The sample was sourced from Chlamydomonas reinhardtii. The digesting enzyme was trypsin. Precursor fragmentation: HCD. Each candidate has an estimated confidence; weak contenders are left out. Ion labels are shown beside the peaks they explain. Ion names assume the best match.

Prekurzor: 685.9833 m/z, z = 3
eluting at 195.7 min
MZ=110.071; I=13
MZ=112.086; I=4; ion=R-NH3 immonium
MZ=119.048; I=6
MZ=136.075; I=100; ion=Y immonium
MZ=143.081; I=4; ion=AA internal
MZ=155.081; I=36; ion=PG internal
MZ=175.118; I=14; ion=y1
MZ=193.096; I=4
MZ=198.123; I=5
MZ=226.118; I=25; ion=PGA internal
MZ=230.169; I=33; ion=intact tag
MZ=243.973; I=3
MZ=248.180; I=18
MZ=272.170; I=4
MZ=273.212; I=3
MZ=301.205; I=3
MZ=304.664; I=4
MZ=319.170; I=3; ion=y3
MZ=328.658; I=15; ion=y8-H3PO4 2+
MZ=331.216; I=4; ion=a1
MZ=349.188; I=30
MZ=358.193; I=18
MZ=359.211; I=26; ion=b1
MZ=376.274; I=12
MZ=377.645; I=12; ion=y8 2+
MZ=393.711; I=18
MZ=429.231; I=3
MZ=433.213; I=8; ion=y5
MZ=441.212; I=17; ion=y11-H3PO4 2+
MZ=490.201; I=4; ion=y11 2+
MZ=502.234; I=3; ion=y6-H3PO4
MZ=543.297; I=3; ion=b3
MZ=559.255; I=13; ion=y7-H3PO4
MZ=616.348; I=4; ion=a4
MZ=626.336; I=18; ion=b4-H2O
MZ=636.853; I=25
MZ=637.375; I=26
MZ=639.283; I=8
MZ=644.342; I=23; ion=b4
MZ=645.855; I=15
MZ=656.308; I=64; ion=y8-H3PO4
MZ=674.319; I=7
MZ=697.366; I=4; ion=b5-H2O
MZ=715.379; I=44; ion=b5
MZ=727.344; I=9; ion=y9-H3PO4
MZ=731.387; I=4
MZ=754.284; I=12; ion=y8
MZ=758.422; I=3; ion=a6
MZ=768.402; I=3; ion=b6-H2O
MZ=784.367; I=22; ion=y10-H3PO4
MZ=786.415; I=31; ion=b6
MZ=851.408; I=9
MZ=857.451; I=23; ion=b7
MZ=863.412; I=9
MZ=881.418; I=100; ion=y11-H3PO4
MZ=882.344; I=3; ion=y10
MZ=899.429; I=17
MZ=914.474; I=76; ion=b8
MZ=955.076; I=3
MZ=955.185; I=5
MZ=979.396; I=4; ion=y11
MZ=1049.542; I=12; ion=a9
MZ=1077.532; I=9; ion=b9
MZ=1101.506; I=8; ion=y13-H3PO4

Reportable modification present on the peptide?
Affirmative: a TMT 6/10/11-plex tag on the N-terminus and phosphorylation on S15.

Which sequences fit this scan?
(tmt)-EPSTAAAGYPGAPGS(ph)GGGSR [very strong, 98%]